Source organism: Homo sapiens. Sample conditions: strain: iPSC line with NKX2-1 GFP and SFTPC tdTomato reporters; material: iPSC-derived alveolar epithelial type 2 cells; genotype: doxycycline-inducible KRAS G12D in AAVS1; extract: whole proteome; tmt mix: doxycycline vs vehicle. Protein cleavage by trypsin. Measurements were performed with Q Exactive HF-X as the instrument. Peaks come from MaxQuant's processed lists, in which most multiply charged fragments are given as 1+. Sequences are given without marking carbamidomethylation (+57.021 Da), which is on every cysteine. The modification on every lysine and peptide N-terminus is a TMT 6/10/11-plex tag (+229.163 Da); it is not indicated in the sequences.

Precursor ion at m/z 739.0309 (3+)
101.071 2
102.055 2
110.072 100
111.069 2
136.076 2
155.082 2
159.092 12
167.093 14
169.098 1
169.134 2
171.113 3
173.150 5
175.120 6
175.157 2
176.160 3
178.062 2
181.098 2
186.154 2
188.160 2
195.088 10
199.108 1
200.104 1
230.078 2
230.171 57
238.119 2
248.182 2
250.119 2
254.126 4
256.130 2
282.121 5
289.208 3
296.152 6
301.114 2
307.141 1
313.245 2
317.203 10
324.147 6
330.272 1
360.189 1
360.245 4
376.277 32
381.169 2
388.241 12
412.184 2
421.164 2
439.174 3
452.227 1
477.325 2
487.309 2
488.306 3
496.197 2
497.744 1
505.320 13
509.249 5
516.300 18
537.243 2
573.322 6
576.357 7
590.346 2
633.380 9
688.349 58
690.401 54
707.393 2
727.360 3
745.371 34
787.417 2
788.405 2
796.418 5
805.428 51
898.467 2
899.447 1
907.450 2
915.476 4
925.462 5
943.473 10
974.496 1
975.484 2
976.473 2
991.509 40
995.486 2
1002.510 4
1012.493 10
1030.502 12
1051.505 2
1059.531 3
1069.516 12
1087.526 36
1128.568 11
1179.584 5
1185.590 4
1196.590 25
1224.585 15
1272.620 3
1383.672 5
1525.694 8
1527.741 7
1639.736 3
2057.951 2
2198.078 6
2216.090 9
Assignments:
y1 +K: 376.277
y2 +E: 505.320
y3 +A: 576.357
y4 +G: 633.380
y5 +G: 690.401
y6 +D: 805.428
y7 +W: 991.509
y8 +H: 1128.568
y9 +G: 1185.590
y10 +S: 1272.620
y13 +GPT: 1527.741
b1 +S: 317.203
b2 +A: 388.241
b3 +Q: 516.300
b4 +G: 573.322
b5 +D: 688.349
b6 +G: 745.371
b8 +PT: 943.473
b9 +S: 1030.502
b10 +G: 1087.526
b11 +H: 1224.585
b13 +WD: 1525.694
b15 +GG: 1639.736
y2-18: 487.309
y6-18: 787.417
y6-17: 788.405
b6-18: 727.360
b8-18: 925.462
b9-18: 1012.493
b10-18: 1069.516
a1: 289.208
a2: 360.245
a3: 488.306
a8: 915.476
a9: 1002.510
a10: 1059.531
a11: 1196.590
GP internal: 155.082
GH-28 internal: 167.093
PT-28 internal: 171.113
PT-18 internal: 181.098
GH internal: 195.088
PT internal: 199.108
AQ internal: 200.104
GDG internal: 230.078
GPT-18 internal: 238.119
GPT internal: 256.130
SGH internal: 282.121
HW-28 internal: 296.152
QGD internal: 301.114
HW internal: 324.147
GHW internal: 381.169
HWD internal: 439.174
GHWD internal: 496.197
imm Q: 101.071
imm E: 102.055
imm H: 110.072
imm W: 159.092
tag ion: 230.171
Candidates, best first:
- SAQGDGPTSGHWDGGAEK (prob. 0.99)
Modified residues: only the fixed ones; Theoretical neutral mass: 2214.0707 Da; Precursor error: +0.1 ppm; Intensity explained: 88%; Cleavages seen: 16 of 17; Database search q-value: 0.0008; Source protein: TBC1 domain family member 20 (TBC1D20, Q96BZ9); Residues: 5-22; Organism: Homo sapiens; Stretches of unproven order: P7-T8